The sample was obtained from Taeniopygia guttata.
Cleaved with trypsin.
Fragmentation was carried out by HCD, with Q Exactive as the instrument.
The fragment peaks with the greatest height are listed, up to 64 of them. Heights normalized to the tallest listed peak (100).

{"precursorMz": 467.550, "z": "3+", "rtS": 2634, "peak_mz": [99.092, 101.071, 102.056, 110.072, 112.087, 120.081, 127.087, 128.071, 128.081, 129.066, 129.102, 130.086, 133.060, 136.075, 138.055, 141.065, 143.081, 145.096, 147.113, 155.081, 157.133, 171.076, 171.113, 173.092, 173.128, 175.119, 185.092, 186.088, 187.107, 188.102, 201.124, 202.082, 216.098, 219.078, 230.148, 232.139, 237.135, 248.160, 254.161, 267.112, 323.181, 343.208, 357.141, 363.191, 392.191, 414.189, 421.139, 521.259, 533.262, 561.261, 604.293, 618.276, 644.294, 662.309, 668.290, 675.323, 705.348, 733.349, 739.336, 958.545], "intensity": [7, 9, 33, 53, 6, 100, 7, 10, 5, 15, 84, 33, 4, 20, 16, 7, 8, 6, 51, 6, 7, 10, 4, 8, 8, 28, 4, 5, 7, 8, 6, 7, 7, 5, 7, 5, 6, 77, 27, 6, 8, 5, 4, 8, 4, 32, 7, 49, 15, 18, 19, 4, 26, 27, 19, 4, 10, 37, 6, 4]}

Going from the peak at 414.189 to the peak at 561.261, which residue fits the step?
Here the gap is 147.072, a match for phenylalanine (F) with its residue mass of 147.068.

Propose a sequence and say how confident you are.
RPC[Carbamidomethyl]FTAM[Oxidation]GTDTK
Posterior probability: 99%

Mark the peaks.
120.081 is imm. F, 129.102 is y1-H2O, 248.160 is y2, 147.113 is y1, 521.259 is y5, 733.349 is b6, 130.086 is y1-NH3, 414.189 is b3, 254.161 is b2, 662.309 is b5, 644.294 is b5-H2O, 668.290 is y6, 604.293 is y6-CH4SO, 561.261 is b4, 533.262 is a4, 705.348 is a6, 363.191 is y3, 173.092 is y3-H2O 2+, 421.139 is internal M[Oxidation]GTD, 230.148 is y2-H2O, 739.336 is y7, 112.087 is imm. R-NH3, 237.135 is b2-NH3, 219.078 is internal AM[Oxidation]

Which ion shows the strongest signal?
Assignment for m/z 120.081: imm. F, i.e. the immonium ion of phenylalanine.

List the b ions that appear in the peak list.
b2, b3, b4, b5 and b6.

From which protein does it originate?
Albumin (LOC751979, A0A674HGM4), residues 513 to 524 (not unique: other genes encoding it, 1).

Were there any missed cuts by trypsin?
No missed sites.